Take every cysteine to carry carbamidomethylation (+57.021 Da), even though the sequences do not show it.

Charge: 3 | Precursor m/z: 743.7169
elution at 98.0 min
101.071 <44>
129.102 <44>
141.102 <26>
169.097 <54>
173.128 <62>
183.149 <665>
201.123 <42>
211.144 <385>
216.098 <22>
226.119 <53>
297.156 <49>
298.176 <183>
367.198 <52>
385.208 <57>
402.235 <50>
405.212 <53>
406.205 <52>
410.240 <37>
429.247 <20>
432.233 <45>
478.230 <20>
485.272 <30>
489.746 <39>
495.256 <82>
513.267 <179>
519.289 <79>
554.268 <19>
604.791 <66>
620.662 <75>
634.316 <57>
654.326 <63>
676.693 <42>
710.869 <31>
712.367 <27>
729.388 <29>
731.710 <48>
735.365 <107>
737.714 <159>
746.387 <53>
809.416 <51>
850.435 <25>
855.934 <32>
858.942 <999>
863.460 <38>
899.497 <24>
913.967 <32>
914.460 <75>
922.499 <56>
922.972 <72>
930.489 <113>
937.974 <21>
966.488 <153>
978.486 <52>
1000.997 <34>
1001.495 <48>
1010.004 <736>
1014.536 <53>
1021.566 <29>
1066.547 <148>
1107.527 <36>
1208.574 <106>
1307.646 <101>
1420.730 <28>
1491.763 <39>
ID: PLSSQPQAIVTEDKTDISSGR (prob. 99%)
Formula: C93H157N27O36
Intensity explained: 89%
Bonds covered: 16 of 20
Protein: DNA mismatch repair protein Mlh1 (MLH1, P40692)
Protein positions: 403-423
Protein's organism: Homo sapiens
Precursor neutral mass: 2228.129 Da
Peaks accounted for: 101.071 (Q immonium), 173.128 (int(LS-CO)), 183.149 (a2), 201.123 (int(LS)), 211.144 (b2), 216.098 (int(SQ)), 226.119 (int(QP)), 297.156 (int(PQA)), 298.176 (b3), 367.198 (b4-H2O), 385.208 (b4), 406.205 (y4), 410.240 (int(PQAI)), 432.233 (y8^2+), 485.272 (a5), 489.746 (y9^2+), 495.256 (b5-H2O), 513.267 (b5), 519.289 (y5), 554.268 (y10^2+), 604.791 (y11^2+), 634.316 (y6), 654.326 (y12^2+), 710.869 (y13^2+), 735.365 (y7), 737.714 (prec-H2O^3+), 746.387 (y14^2+), 809.416 (b8), 850.435 (y16-NH3^2+), 855.934 (b16^2+), 858.942 (y16^2+), 863.460 (y8), 913.967 (y17-H2O^2+), 914.460 (y17-NH3^2+), 922.499 (b9), 922.972 (y17^2+), 966.488 (y18^2+), 978.486 (y9), 1000.997 (y19-H2O^2+), 1001.495 (y19-NH3^2+), 1010.004 (y19^2+), 1021.566 (b10), 1066.547 (y20^2+), 1107.527 (y10), 1208.574 (y11), 1307.646 (y12), 1420.730 (y13), 1491.763 (y14)

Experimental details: This one is from Homo sapiens. Experimental condition: material: cells; strain: 143B.TK- and its rho0 derivative (mixed); method: SILAC labelling, Q Exactive; silac mix: rho0 cells versus parental 143B.TK- cells. Proteins were subjected to digestion with trypsin. Which fragmentation method? HCD.